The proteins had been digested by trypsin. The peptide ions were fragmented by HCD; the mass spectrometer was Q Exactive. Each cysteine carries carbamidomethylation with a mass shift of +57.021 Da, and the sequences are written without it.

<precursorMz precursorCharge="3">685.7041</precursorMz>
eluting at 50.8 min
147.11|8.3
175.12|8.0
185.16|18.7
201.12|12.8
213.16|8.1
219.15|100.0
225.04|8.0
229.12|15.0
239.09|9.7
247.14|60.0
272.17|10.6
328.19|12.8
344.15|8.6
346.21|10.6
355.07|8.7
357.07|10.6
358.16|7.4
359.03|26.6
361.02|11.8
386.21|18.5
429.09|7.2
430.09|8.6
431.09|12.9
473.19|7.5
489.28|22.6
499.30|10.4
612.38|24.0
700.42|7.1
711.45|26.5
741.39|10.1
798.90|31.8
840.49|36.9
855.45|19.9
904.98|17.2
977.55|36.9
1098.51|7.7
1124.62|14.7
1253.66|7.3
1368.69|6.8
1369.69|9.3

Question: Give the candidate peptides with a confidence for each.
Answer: FVVIDLDEFHEVLINPR
How sure: 99%
Runners-up: none

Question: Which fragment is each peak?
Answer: 175.12 -> y1; 272.17 -> y2; 386.21 -> y3; 499.30 -> y4; 612.38 -> y5; 711.45 -> y6; 840.49 -> y7; 977.55 -> y8; 489.28 -> y8^2; 1124.62 -> y9; 1253.66 -> y10; 1368.69 -> y11; 741.39 -> y12^2; 798.90 -> y13^2; 855.45 -> y14^2; 904.98 -> y15^2; 247.14 -> b2; 346.21 -> b3; 219.15 -> a2; 185.16 -> internal VI-CO; 201.12 -> internal ID-CO; 213.16 -> internal VI; 229.12 -> internal ID; 328.19 -> internal VID; 344.15 -> internal DLD; 358.16 -> internal LDE; 473.19 -> internal DLDE; 1369.69 -> y11 iso1

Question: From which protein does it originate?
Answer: Peptide deformylase (def, B5Y7H9, Coprothermobacter proteolyticus), residues 57 to 73.